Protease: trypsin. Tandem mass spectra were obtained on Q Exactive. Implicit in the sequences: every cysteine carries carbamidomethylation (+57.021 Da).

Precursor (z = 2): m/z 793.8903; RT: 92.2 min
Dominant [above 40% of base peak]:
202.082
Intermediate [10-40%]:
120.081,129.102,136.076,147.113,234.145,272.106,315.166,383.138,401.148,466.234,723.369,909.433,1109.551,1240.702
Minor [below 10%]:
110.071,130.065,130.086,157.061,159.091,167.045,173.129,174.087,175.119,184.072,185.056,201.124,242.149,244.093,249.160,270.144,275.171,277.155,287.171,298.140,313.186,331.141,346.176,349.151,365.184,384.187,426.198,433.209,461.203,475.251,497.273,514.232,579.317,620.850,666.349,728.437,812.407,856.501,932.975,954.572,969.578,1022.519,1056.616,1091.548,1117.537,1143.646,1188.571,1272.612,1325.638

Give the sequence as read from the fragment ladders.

The precursor is at m/z 793.8903, its charge is 2+, and its neutral mass is 1585.766 Da.

y fragments, read from the C-terminus, starting with one water and one proton (19.018):
y1 147.113: +128.095 = K
y2 234.145: +87.032 = S
y3 365.184: +131.039 = M
y4 466.234: +101.050 = T
y5 579.317: +113.083 = L/I
y6 666.349: +87.032 = S
y7 723.369: +57.020 = G
y? 909.433: +186.064 = maybe W, or A + D, or E + G; order not shown
y? 1022.519: +113.086 = L/I
y? 1109.551: +87.032 = S
y? 1272.612: +163.061 = Y
MH+ minus the last y ion: 314.16 = maybe K + W; order not shown

The b series is read from the N-terminus and starts from a proton (1.007):
b2 202.082: +201.075 = maybe N + S; order not shown
b3 315.166: +113.084 = L/I

Together the steps give {201.075}LYSL{186.064}GSLTMSK, with each open stretch written as its mass. Leu and Ile weigh the same, so both are written L.

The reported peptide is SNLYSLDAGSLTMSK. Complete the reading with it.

SN weighs 201.075, for the gap of 201.075.
DA weighs 186.064, for the gap of 186.064.
The peptide's calculated mass is 1585.766 Da.

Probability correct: 0.99
Annotation: 147.11: y_1 +K, 234.15: y_2 +S, 365.18: y_3 +M, 466.23: y_4 +T, 579.32: y_5 +L, 666.35: y_6 +S, 723.37: y_7 +G, 909.43: y_9 +DA, 1022.52: y_10 +L, 1109.55: y_11 +S, 1272.61: y_12 +Y, 202.08: b_2 +SN, 315.17: b_3 +L, 129.10: y_1-H2O, 130.09: y_1-NH3, 1091.55: y_11-H2O, 184.07: b_2-H2O, 185.06: b_2-NH3, 298.14: b_3-NH3, 461.20: b_4-NH3, 174.09: a_2, 287.17: a_3, 173.13: SL-CO internal, 201.12: SL internal, 244.09: DAG internal, 249.16: LY-CO internal, 277.16: LY internal, 346.18: LTM internal, 433.21: SLTM internal, 136.08: immonium Y